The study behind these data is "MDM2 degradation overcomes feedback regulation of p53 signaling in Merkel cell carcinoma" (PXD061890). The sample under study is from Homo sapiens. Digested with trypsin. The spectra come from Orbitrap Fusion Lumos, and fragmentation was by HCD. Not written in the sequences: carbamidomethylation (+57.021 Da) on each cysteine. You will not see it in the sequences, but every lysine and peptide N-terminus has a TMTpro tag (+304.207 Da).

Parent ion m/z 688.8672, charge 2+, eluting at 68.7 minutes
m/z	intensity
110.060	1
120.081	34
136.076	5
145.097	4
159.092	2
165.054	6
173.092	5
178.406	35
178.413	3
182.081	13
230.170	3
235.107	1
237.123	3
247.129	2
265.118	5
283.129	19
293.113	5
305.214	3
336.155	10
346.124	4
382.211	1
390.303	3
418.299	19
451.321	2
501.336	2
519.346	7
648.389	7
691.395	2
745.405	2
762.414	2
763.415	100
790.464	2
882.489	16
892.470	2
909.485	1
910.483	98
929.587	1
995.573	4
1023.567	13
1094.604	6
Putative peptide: ITEDFIATY
Reliability: firm, 99%
Lower-ranked matches: none found
Molecular formula: C58[13C]7H98N10[15N]2O20 | Calculated mass: 1375.7196 Da | Bonds covered: 8 of 8 | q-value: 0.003 | Protein: 17S U2 SnRNP complex component HTATSF1 (HTATSF1, O43719) | Neutral mass: 1375.720 Da
Labelled peaks: imm F 120.08, imm Y 136.08, int. AT-CO 145.10, int. AT 173.09, y1 182.08, y2-H2O 265.12, y2 283.13, tag ion 305.21, y3-H2O 336.16, int. TED 346.12, a1 390.30, b1 418.30, b2-H2O 501.34, b2 519.35, b3 648.39, b4-H2O 745.41, b4 763.42, a5 882.49, b5-H2O 892.47, b5 910.48, a6 995.57, b6 1023.57, b7 1094.60